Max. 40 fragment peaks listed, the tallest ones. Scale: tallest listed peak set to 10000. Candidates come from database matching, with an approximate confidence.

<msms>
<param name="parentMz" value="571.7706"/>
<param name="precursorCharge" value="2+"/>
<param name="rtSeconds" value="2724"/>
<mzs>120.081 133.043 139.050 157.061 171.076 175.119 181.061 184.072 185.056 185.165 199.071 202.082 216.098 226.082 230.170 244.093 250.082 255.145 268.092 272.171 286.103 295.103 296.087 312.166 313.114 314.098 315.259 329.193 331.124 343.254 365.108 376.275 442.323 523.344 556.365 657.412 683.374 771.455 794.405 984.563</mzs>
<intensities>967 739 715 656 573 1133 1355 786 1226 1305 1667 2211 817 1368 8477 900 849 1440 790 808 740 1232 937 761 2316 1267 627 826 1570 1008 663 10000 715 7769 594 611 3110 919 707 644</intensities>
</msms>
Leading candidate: (ac)-SSNEC(cam)FK(tmt)
Match confidence: 0.99
Modified residues: acetylation on the N-terminus, carbamidomethylation on C5 and a TMT 6/10/11-plex tag on K7; Chemical formula: C45[13C]4H76N11[15N]O17S; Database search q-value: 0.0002; Organism: Mus musculus; Neutral mass: 1141.527 Da
Labelled peaks: immonium F (120.08), immonium C(cam) (133.04), internal SN-H2O (184.07), b2-H2O (199.07), internal SN (202.08), internal NE-CO (216.10), internal NE-H2O (226.08), tag ion (230.17), internal NE (244.09), b3-H2O (313.11), b3-NH3 (314.10), b3 (331.12), y1 (376.28), y2 (523.34), y3 (683.37), y4-H2O (794.41)

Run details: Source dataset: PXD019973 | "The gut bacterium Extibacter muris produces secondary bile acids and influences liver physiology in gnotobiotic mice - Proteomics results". Species: Mus musculus. Sample details: material: liver. The protease here was trypsin. Data were collected on Q Exactive HF.